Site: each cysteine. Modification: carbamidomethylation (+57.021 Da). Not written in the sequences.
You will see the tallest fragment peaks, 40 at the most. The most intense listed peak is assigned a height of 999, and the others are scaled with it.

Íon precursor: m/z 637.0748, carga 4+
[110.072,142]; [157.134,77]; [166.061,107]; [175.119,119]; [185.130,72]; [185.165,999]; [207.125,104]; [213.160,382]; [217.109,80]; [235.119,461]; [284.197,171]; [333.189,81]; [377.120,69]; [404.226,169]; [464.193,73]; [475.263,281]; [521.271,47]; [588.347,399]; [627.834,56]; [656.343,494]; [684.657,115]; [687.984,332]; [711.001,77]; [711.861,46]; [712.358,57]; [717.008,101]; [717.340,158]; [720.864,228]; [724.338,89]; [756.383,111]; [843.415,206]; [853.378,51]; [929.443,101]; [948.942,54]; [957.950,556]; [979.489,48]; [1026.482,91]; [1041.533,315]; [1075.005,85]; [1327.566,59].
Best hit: VLALPHGGN[Deamidated]SSAEGGRPGPSDIAASAR
Est. probability: 0.99
PTMs: deamidation on N9 | Chemical formula: C106H173N35O38 | Theoretical neutral mass: 2544.2681 Da | Mass error: +0.8 ppm | Share of listed intensity explained: 87% | Species: Homo sapiens | Measured neutral mass: 2544.270 Da | Order taken from the database: V1-L2, G8-N9, G15-R16, P17-D21, S25-A26
Fragment assignments: 175.119 -> y1 +R; 333.189 -> y3 +SA; 404.226 -> y4 +A; 475.263 -> y5 +A; 588.347 -> y6 +I; 1041.533 -> y11; 521.271 -> y11 2+; 627.834 -> y13 2+ +GR; 656.343 -> y14 2+ +G; 720.864 -> y15 2+ +E; 756.383 -> y16 2+ +A; 843.415 -> y18 2+ +SS; 929.443 -> y20 2+ +GN[Deamidated]; 957.950 -> y21 2+ +G; 1026.482 -> y22 2+ +H; 684.657 -> y22 3+; 1075.005 -> y23 2+ +P; 717.008 -> y23 3+; 213.160 -> b2 +VL; 284.197 -> b3 +A; 711.861 -> y15-H2O 2+; 712.358 -> y15-NH3 2+; 948.942 -> y21-H2O 2+; 185.165 -> a2; 157.134 -> internal LA-CO; 185.130 -> internal LA; 207.125 -> internal PH-CO; 235.119 -> internal PH; 464.193 -> internal PHGGN[Deamidated]; 110.072 -> imm H; 717.340 -> y23 3+ 13C

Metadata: Sample origin: Homo sapiens. enzyme=trypsin. The data were collected using HCD fragmentation.